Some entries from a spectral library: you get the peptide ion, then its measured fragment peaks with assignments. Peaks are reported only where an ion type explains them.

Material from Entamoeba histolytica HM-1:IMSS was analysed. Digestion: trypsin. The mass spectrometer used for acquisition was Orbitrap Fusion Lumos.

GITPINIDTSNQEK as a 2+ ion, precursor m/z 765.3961
171.113	52	b2
183.149	70	internal PI-CO
199.108	8	internal TP
200.139	5	internal IN-CO
211.144	28	internal PI
228.134	10	internal IN
254.150	6	b3-H2O
258.144	4	y2-H2O
272.160	19	b3
276.155	5	y2
312.191	6	internal ITP
325.187	39	internal PIN
351.203	4	b4-H2O
387.185	4	y3-NH3
404.213	5	y3
426.235	5	internal TPIN
438.271	6	internal PINI
518.256	9	y4
553.301	6	internal PINID
579.314	4	b6-NH3
605.288	15	y5
621.306	7	y11-NH3(2+)
629.817	45	y11(2+)
671.338	6	y12-H2O(2+)
671.830	7	y12-NH3(2+)
680.340	19	y12(2+)
706.336	33	y6
803.352	4	y7-H2O
804.339	5	y7-NH3
821.362	70	y7
934.446	38	y8
1031.465	10	y9-NH3
1048.489	100	y9
1161.573	24	y10
1241.605	7	y11-NH3
1258.626	68	y11
1359.673	6	y12
Confidence: firm, 99%

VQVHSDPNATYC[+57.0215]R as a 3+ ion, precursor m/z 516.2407
158.093	13	y1-NH3
175.119	78	y1
211.108	14	b2-NH3
228.134	41	b2
318.123	16	y2-NH3
333.664	13	b6(2+)
335.150	30	y2
340.126	20	internal HSD
439.193	14	internal VHSD
464.260	12	b4
498.213	100	y3
599.261	73	y4
602.247	14	y10-NH3(2+)
666.320	48	b6
670.297	45	y5
763.374	13	b7
784.340	14	y6
864.367	17	y7-NH3
877.418	15	b8
881.394	12	y7
Confidence: firm, 99%

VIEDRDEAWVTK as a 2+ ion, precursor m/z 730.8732
159.092	58	imm W
173.128	3	internal VT-CO
185.165	28	a2
201.124	6	internal VT
213.160	13	b2
230.150	22	y2-H2O
231.134	3	y2-NH3
248.161	94	y2
329.218	3	y3-H2O
347.229	21	y3
464.724	3	b8(2+)
502.761	9	y8(2+)
533.307	6	y4
557.762	12	b9(2+)
560.276	9	y9(2+)
604.346	5	y5
607.295	4	b10(2+)
613.332	2	b5
624.798	3	y10(2+)
657.818	5	b11(2+)
681.336	6	y11(2+)
721.868	11	parent-H2O(2+)
728.357	9	b6
733.388	4	y6
857.398	18	b7
900.441	4	a8
928.436	71	b8
1086.521	28	a9
1114.515	100	b9
1119.539	3	y9
1185.589	51	a10
1213.584	71	b10
1230.579	3	y10-H2O
1231.564	5	y10-NH3
1248.584	12	y10
1286.641	9	a11
1296.617	6	b11-H2O
1314.632	17	b11
Confidence: firm, 99%

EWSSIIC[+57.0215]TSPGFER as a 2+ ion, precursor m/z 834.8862
159.092	26	imm W
175.119	18	y1
288.134	21	a2
298.119	27	b2-H2O
316.129	14	b2
385.150	8	b3-H2O
401.240	10	internal SSII
472.183	15	b4-H2O
585.265	11	b5-H2O
605.304	28	y5
692.334	20	y6
793.384	28	y7
953.413	81	y8
1066.497	100	y9
1179.584	20	y10
1266.615	19	y11
1353.647	40	y12
Confidence: firm, 99%

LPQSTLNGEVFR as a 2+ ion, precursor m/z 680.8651
175.119	13	y1
183.149	20	a2
187.144	3	internal TL-CO
198.124	12	internal PQ-CO
211.144	14	b2
215.139	4	internal TL
216.098	4	internal QS
226.119	43	internal PQ
295.141	3	internal PQS-H2O
305.160	2	y2-NH3
313.150	9	internal PQS
321.193	4	b3-H2O
322.188	5	y2
339.203	6	b3
414.199	3	internal PQST
421.256	8	y3
426.234	4	b4
499.288	3	a5
509.271	6	b5-H2O
527.285	3	b5
550.298	2	y4
566.790	16	y10-H2O(2+)
575.794	3	y10(2+)
607.318	21	y5
615.316	9	y11-H2O(2+)
615.812	21	y11-NH3(2+)
624.322	64	y11(2+)
672.351	2	parent-NH3(2+)
704.334	4	y6-NH3
721.361	32	y6
817.418	2	y7-NH3
834.446	28	y7
935.494	31	y8
1004.513	5	y9-H2O
1022.525	100	y9
1132.571	5	y10-H2O
1133.560	17	y10-NH3
1150.584	52	y10
1247.638	9	y11
Confidence: firm, 99%